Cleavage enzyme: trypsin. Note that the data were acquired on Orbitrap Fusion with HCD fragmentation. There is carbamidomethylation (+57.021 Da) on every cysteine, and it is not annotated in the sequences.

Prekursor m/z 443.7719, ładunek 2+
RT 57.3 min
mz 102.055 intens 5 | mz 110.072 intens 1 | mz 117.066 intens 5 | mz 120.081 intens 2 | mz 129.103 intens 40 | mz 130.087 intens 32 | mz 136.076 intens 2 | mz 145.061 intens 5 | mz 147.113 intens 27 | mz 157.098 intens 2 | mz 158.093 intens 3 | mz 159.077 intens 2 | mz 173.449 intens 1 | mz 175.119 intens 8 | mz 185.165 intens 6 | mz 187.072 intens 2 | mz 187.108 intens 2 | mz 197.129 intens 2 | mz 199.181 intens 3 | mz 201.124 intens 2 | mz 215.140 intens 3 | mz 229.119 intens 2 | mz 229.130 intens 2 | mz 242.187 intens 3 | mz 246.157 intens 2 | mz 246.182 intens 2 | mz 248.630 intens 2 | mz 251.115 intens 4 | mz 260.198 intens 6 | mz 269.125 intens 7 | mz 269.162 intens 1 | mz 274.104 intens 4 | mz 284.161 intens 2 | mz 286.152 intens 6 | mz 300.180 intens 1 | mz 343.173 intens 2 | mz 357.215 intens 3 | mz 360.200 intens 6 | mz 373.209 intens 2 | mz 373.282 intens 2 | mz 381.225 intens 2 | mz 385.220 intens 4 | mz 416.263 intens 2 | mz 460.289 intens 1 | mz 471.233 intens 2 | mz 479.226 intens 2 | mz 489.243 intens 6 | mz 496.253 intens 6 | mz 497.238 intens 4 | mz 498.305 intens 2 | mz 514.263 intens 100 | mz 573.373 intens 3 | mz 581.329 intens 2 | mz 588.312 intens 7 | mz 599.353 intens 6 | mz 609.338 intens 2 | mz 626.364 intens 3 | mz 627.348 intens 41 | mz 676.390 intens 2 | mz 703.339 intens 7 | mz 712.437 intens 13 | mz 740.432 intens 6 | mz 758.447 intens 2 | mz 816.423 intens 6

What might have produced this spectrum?
ERIDLLK [firm, 98%]

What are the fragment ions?
a1 (102.055), y1-H2O (129.103), y1-NH3 (130.087), y1 (147.113), int. ID-CO (201.124), int. ID (229.119), y2-H2O (242.187), b4-H2O^2+ (248.630), y2 (260.198), b2-NH3 (269.125), b2 (286.152), y3 (373.282), b3-H2O (381.225), int. RID (385.220), b4-H2O (496.253), b4-NH3 (497.238), int. RIDL (498.305), b4 (514.263), a5 (599.353), b5-H2O (609.338), b5 (627.348), a6 (712.437), b6 (740.432)
Another precursor seems to contribute: SGEIKLDVENAR [z=3] - b2 (145.061), y1 (175.119), y2 (246.157), b3 (274.104), y3 (360.200), y4 (489.243), y5 (588.312), y6 (703.339), y7 (816.423)